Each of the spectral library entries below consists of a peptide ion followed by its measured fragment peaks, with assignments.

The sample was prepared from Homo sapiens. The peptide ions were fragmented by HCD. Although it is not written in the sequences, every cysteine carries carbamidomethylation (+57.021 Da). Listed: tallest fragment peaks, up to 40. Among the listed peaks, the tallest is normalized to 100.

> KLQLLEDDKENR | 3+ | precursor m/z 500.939
110.072 39
129.103 100
130.087 9
131.118 13
147.113 9
175.119 19 y1
197.165 16
214.156 8 int LQ-CO
225.099 17
225.124 10
242.150 38 int LQ
273.653 14 y4++
289.162 25 y2
331.166 40 y5++
341.192 11
353.219 8 b3-NH3
355.234 13 int LQL
418.204 41 y3
432.728 8
483.331 11 b4
492.257 17
495.264 20 parent-NH3+++
509.744 10 y8++
527.274 12
546.302 19 y4
566.291 12 y9++
621.310 20 y10-H2O++
621.806 36 y10-NH3++
630.316 10 y10++
661.326 16 y5
664.335 15
686.856 20 y11++
760.422 14
776.354 19 y6
777.415 12
840.479 10 b7
864.449 14
905.397 25 y7
1018.481 18 y8
1131.580 11
Certainty: 0.99

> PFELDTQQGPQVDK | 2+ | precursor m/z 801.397
120.081 27 imm F
129.103 19 y1-H2O
130.086 10 y1-NH3
147.113 30 y1
217.134 100 a2
244.129 30 y2-H2O
245.129 73 b2
262.140 28 y2
277.119 15 int FE
315.167 21
361.208 15 y3
374.172 88 b3
459.260 10 a4
487.258 22 b4
586.322 26 y5
602.285 34 b5
643.343 55 y6
720.360 9
753.394 18 y7-H2O
753.880 10
754.380 17 y7-NH3
771.401 19 y7
792.382 13 parent-H2O++
792.881 25 parent-NH3++
831.386 9 b7
859.434 21
882.431 15 y8-NH3
894.951 13
899.462 15 y8
959.445 10 b8
987.984 41
1000.509 45 y9
1044.507 12
1045.028 14
1080.031 10
1115.531 55 y10
1228.620 46 y11
1340.636 11 b12
1357.663 33 y12
1505.717 11
Certainty: 0.99

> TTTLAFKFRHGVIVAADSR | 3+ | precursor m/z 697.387
129.102 3
130.086 7
175.107 8 a2
185.092 9 b2-H2O
203.102 8 b2
262.150 100 y2
268.128 4
286.139 24 b3-H2O
304.150 4 b3
399.225 4 b4-H2O
470.259 3 b5-H2O
519.250 9 y5
596.340 5 y16+++
618.318 13 y6
630.022 17 y17+++
664.040 4
664.362 20 y12++
677.042 4
680.376 3 b12++
680.878 9
691.378 4 parent-H2O+++
728.413 14 y13++
731.403 9 y7
736.921 8 b13++
737.422 9 b13++ iso1
786.454 4 b14++
801.944 26 y14++
802.449 33 y14++ iso1
829.456 4
837.466 47 y15++
887.499 9 y9
894.006 18 y16++
915.004 29 b17++
915.507 45 b17++ iso1
944.535 29 y17++
945.036 36 y17++ iso1
1066.577 4
1194.665 3
1341.741 4 b12-H2O
1413.773 3
Certainty: 0.99